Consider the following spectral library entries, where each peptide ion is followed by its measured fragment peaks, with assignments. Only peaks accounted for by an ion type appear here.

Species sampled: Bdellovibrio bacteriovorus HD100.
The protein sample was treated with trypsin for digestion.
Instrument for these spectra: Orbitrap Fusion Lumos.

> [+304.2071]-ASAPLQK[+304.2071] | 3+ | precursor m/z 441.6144
183.149 0.08 internal PL-CO | 211.144 0.03 internal PL
226.164 0.02 y1++ | 281.679 0.05 y2-NH3++
305.214 0.06 tag ion | 339.202 0.02 internal PLQ
348.258 0.02 a1 | 376.252 0.09 b1
386.748 0.02 y4-NH3++ | 395.261 0.02 y4++
435.289 0.02 a2 | 445.272 0.09 b2-H2O
451.319 0.35 y1 | 463.283 0.30 b2
506.325 0.19 a3 | 516.310 0.11 b3-H2O
534.320 1.00 b3 | 561.367 0.04 y2-H2O
562.351 0.17 y2-NH3 | 579.378 0.28 y2
631.373 0.03 b4 | 692.462 0.07 y3
716.463 0.03 a5 | 744.458 0.06 b5
Posterior probability: 99%

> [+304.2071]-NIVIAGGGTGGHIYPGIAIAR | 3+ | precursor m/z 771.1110
110.071 0.31 imm H | 223.155 0.06 internal HI-CO
246.155 0.04 y2 | 251.150 0.04 internal HI
252.109 0.05 internal GGH | 268.165 0.03 internal PGI
305.214 0.03 tag ion | 339.202 0.07 internal PGIA
419.257 0.20 b1 | 430.277 0.07 y4
452.287 0.03 internal PGIAI | 504.347 0.06 a2
532.341 0.39 b2 | 555.825 0.06 y10++
600.382 0.07 y6 | 631.409 0.55 b3
669.875 0.55 b12++ | 697.434 0.92 y7
726.418 0.16 b13++ | 744.493 0.30 b4
765.439 0.09 parent-NH3+++ | 807.948 0.10 b14++
815.531 0.22 b5 | 860.496 1.00 y8
872.555 0.06 b6 | 884.987 0.04 b16++
929.573 0.07 b7 | 973.581 0.48 y9
986.595 0.06 b8 | 1087.640 0.06 b9
1110.645 0.08 y10 | 1144.660 0.06 b10
1167.661 0.06 y11 | 1201.683 0.29 b11
1224.681 0.11 y12 | 1325.729 0.03 y13
1382.758 0.04 y14 | 1439.775 0.04 y15
1440.778 0.05 y15 isotope | 1496.795 0.15 y16
1567.834 0.17 y17 | 1680.919 0.08 y18
1681.920 0.09 y18 isotope | 1779.984 0.03 y19
1780.985 0.05 y19 isotope
Posterior probability: 99%

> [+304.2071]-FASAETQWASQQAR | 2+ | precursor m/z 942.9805
305.215 0.32 tag ion | 424.289 0.29 a1
452.282 0.73 b1 | 502.267 0.20 y4
610.349 0.36 b3 | 681.385 0.29 b4
810.429 0.62 b5 | 846.423 0.47 y7
911.478 0.32 b6 | 934.462 0.28 parent-NH3++
1039.535 0.54 b7 | 1075.526 0.55 y9
1204.568 0.42 y10 | 1275.607 0.45 y11
1362.646 0.50 y12 | 1433.670 1.00 y13
Posterior probability: 99%

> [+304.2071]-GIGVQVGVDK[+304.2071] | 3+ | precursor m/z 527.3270
200.139 0.03 internal VQ-CO | 215.102 0.01 internal VD
228.134 0.02 internal VQ | 285.155 0.04 internal GVQ
305.214 0.08 tag ion | 362.235 0.08 b1
447.326 0.04 a2 | 451.320 0.40 y1
475.320 0.15 b2 | 532.341 1.00 b3
566.347 0.67 y2 | 603.415 0.15 a4
631.409 0.64 b4 | 665.415 0.17 y3
722.436 0.47 y4 | 731.472 0.08 a5
759.467 0.54 b5 | 821.503 0.10 y5
858.534 0.03 b6 | 898.528 0.02 b7-NH3
915.555 0.08 b7 | 932.534 0.02 y6-NH3
Posterior probability: 85%
Lower-ranked matches: [+304.2071]-GLGVQVGVDK[+304.2071] 15%